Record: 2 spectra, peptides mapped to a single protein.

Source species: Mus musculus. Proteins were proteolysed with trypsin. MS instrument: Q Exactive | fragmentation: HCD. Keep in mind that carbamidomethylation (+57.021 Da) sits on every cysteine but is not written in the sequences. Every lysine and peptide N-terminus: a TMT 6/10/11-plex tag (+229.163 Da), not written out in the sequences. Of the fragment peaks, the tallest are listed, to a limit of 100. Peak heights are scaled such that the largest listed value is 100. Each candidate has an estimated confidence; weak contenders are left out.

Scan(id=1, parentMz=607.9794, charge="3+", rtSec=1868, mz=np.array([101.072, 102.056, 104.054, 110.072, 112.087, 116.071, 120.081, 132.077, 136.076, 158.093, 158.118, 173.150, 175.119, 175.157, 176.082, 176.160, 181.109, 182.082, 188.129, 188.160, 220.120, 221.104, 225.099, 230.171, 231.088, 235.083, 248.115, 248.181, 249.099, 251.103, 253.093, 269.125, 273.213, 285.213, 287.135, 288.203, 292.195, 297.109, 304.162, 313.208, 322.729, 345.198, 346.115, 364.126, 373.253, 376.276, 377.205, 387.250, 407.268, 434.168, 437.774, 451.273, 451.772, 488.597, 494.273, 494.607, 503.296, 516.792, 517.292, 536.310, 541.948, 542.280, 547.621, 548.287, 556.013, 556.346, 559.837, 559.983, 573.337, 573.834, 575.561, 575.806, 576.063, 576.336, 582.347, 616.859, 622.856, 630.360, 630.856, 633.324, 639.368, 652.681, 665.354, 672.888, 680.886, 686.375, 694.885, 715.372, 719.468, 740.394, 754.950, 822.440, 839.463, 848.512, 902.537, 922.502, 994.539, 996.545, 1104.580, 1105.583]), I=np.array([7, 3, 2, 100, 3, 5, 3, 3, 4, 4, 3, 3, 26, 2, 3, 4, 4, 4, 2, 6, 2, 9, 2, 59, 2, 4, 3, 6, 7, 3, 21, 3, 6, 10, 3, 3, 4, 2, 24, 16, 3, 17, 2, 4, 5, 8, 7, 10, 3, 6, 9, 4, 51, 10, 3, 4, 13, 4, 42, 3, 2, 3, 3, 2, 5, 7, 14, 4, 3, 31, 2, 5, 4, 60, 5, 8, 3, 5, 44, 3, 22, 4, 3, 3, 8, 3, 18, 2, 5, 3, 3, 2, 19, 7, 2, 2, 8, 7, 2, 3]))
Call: GKEEMLNQHDY (99%)
Assignments: 110.072 is imm H, 230.171 is cleaved tag, 451.772 is b4++, 630.856 is b7++, 517.292 is b5++, 573.834 is b6++, 694.885 is b8++, 387.250 is b3++, 101.072 is imm Q, 434.168 is y3, 136.076 is imm Y, 182.082 is y1, 686.375 is b8-NH3++, 102.056 is imm E, 322.729 is b2++, 104.054 is imm M, 297.109 is y2, 902.537 is b4

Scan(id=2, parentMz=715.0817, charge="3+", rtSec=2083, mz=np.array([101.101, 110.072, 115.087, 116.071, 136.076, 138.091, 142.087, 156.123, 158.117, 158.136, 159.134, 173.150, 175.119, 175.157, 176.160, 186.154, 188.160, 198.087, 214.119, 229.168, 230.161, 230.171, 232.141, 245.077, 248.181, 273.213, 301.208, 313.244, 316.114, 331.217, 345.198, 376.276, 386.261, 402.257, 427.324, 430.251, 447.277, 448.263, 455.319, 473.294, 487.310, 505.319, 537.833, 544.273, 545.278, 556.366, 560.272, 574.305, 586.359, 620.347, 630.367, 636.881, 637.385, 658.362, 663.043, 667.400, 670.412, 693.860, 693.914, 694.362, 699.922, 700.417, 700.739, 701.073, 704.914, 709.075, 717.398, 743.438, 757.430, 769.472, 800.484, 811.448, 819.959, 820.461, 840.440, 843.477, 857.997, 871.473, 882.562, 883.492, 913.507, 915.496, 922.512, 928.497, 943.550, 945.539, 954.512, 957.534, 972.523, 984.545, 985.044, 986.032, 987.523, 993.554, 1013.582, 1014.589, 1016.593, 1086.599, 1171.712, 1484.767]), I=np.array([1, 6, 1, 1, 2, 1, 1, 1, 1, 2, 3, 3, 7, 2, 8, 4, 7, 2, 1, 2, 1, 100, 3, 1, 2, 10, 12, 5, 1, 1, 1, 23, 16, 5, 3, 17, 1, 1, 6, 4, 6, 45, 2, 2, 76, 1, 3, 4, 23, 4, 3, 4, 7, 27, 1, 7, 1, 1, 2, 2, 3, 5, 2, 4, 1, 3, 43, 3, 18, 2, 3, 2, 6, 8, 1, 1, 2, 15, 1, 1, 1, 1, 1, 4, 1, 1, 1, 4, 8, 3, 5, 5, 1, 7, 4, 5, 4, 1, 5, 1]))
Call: AEDIVNTPKPDEK (99%)
Assignments: 230.171 is cleaved tag, 545.278 is b3, 505.319 is y2, 717.398 is y4, 658.362 is b4, 376.276 is y1, 586.359 is y6++, 757.430 is b5, 430.251 is b2, 871.473 is b6, 301.208 is b1, 273.213 is a1, 820.461 is b11++ iso1, 972.523 is b7, 667.400 is internal PKPD, 487.310 is y2-H2O, 455.319 is internal PK, 819.959 is b11++, 1171.712 is y6, 402.257 is a2, 636.881 is y7++, 620.347 is y3, 709.075 is precursor-H2O+++, 630.367 is a4, 743.438 is y9++, 427.324 is internal PK-CO, 811.448 is b11-NH3++, 537.833 is y5++, 954.512 is b7-H2O, 843.477 is a6, 214.119 is internal VN, 556.366 is internal TPK, 704.914 is b9-H2O++, 913.507 is y12-NH3++, 245.077 is internal ED, 670.412 is internal NTPK

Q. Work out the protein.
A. Alpha-actinin-3 (Actn3, O88990).

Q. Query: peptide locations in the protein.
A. AEDIVNTPKPDEK (237-249), GKEEMLNQHDY (425-435).

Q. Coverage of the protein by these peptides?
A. 24 out of 900 residues (3%).